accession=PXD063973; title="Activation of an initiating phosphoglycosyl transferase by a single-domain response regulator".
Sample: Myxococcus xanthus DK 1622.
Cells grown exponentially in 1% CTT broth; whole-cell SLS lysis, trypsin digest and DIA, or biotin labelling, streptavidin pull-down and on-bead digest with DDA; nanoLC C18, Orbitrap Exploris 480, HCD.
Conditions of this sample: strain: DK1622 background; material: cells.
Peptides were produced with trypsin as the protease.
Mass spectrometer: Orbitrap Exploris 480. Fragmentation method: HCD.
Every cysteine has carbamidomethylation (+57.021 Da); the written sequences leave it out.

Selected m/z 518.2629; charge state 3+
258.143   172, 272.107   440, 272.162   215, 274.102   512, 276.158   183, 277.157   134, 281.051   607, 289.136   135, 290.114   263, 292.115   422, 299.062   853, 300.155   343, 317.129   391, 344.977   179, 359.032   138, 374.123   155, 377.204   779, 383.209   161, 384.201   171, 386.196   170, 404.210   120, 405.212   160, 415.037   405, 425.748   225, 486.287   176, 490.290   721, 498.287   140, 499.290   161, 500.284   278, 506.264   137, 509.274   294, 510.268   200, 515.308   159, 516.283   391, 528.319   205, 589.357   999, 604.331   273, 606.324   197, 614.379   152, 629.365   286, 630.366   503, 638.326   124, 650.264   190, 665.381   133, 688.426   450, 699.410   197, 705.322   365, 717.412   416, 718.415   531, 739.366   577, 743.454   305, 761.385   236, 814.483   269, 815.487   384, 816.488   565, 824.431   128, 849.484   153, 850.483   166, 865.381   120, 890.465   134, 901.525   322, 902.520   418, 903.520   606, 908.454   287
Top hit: LYDEESQVVITEK
Probability: 99%
Not ruled out: none close
Modifications: none | Elemental formula: C68H109N15O26 | Calculated monoisotopic mass: 1551.7668 Da | Mass error: +0.0 ppm | Share of listed intensity explained: 25% | Bonds covered: 8 of 12 | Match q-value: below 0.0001 | From protein: LarA-like N-terminal domain-containing protein (MXAN_1529, Q1DC42) | Location: 10-22 | Organism: Myxococcus xanthus | Measured neutral mass: 1551.767 Da | Stretches of unproven order: L1-Y2, D3-E5, E12-K13
Marked peaks: y2-H2O at 258.143 | y2 at 276.158 | b2 at 277.157 | int DEE at 374.123 | y3 at 377.204 | y4 at 490.290 | y5 at 589.357 | b5 at 650.264 | y6 at 688.426 | y7 at 816.488 | y8 at 903.520